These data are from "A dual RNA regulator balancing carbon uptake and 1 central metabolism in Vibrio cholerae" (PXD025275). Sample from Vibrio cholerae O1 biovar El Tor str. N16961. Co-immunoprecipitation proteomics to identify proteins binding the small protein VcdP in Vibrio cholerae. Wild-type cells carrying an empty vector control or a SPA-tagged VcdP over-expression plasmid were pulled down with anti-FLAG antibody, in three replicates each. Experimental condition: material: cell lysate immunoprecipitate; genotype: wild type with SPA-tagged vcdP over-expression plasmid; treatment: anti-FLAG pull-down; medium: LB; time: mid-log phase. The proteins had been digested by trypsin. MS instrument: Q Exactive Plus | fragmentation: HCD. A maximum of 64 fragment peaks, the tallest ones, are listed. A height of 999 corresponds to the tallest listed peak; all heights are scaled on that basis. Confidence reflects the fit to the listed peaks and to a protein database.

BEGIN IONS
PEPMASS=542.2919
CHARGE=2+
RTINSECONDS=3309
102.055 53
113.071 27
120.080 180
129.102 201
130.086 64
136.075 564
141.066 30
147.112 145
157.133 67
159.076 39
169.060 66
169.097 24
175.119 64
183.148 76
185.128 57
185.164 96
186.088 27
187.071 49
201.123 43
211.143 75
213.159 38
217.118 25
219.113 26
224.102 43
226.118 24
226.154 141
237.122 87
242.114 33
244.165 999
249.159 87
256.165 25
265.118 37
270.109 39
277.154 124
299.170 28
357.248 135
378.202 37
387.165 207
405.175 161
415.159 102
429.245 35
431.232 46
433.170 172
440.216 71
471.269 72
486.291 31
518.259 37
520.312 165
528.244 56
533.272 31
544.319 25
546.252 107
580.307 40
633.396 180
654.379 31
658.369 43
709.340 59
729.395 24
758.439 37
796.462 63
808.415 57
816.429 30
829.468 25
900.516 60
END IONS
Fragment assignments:
| m/z | ion |
|---|---|
| 147.112 | y1 |
| 244.165 | y2 |
| 357.248 | y3 |
| 520.312 | y4 |
| 633.396 | y5 |
| 796.462 | y6 |
| 187.071 | b2 |
| 129.102 | y1-H2O |
| 130.086 | y1-NH3 |
| 226.154 | y2-H2O |
| 169.060 | b2-H2O |
| 270.109 | b3-H2O |
| 433.170 | b4-H2O |
| 546.252 | b5-H2O |
| 102.055 | a1 |
| 159.076 | a2 |
| 183.148 | IP-CO internal |
| 211.143 | IP internal |
| 237.122 | TY-CO internal |
| 249.159 | YL-CO internal |
| 265.118 | TY internal |
| 277.154 | YL internal |
| 378.202 | TYL internal |
| 440.216 | YLY internal |
| 136.075 | immonium Y |
Assignment: EGTYLYIPK (secure, 99%)
Modified residues: none
Chemical formula: C52H78N10O15
Error: +4.1 ppm
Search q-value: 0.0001
Protein's organism: Vibrio cholerae
Observed mass: 1082.569 Da